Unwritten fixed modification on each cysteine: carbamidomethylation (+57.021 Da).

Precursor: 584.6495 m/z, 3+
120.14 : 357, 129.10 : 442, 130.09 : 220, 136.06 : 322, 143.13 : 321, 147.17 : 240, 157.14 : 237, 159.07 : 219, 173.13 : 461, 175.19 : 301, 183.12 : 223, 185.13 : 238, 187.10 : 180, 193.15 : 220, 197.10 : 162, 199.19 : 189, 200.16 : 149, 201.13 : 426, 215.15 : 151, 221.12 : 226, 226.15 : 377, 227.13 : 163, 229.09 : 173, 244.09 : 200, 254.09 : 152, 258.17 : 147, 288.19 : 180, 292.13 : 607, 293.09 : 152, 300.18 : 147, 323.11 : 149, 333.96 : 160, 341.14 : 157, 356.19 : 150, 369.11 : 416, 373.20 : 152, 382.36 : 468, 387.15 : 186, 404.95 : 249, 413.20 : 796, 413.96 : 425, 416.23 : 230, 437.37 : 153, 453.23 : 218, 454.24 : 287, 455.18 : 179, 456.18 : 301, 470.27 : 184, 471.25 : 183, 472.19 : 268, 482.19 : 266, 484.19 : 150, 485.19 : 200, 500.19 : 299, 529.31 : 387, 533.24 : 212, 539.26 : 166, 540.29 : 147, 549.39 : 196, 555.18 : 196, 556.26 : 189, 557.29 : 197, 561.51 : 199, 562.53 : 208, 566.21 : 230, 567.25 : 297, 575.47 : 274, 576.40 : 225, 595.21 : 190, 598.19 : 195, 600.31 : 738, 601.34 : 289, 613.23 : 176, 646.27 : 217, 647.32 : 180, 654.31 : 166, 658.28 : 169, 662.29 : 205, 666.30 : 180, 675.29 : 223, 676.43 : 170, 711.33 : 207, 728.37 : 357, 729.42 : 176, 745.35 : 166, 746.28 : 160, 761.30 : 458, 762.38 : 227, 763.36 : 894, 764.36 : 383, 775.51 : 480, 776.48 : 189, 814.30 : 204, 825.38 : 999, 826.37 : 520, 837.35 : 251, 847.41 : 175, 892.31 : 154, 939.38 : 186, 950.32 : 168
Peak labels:
mz,ion
173.13,a2
175.19,y1
201.13,b2
244.09,a3
254.09,b3-H2O
288.19,y2
369.11,b4-H2O
387.15,b4
413.20,y7++
416.23,y3
470.27,y8++
482.19,b5-H2O
500.19,b5
529.31,y4
600.31,y5
601.34,y5 isotope
613.23,b6
666.30,b7-H2O
711.33,y6-NH3
728.37,y6
729.42,y6 isotope
825.38,y7
826.37,y7 isotope
Putative IDs:
1) EAADIIAENPQAIQLR: uncertain
2) EAADIIAENPQALQLR: uncertain
Observed mass: 1750.927 Da

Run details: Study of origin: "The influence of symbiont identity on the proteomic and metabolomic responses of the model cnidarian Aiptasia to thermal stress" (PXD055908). This sample is of Exaiptasia diaphana origin. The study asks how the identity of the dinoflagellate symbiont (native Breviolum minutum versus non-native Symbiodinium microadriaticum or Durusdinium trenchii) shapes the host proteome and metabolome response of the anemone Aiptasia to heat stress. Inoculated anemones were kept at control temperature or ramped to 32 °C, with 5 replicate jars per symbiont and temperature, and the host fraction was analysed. Sample conditions: material: host tissue fraction (symbionts removed). Cleaved with trypsin. For these measurements the instrument was Orbitrap Fusion Lumos and fragmentation was done by HCD. Fragment m/z values are accurate only to about 0.5.